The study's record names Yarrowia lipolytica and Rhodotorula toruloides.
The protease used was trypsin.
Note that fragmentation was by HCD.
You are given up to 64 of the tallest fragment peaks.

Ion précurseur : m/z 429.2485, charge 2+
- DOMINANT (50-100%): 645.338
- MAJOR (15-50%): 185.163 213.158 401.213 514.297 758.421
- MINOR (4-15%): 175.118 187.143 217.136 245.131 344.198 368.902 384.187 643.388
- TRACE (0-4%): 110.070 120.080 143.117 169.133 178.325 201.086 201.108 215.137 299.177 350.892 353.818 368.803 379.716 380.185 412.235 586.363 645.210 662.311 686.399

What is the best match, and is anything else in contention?
VLMIPER
ID confidence: 99%
Close rivals: none in contention

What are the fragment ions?
175.118 [y1], 401.213 [y3], 514.297 [y4], 645.338 [y5], 758.421 [y6], 379.716 [y6++], 213.158 [b2], 344.198 [b3], 384.187 [y3-NH3], 185.163 [a2], 217.136 [int. LM-CO], 245.131 [int. LM]

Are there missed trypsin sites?
The peptide contains none.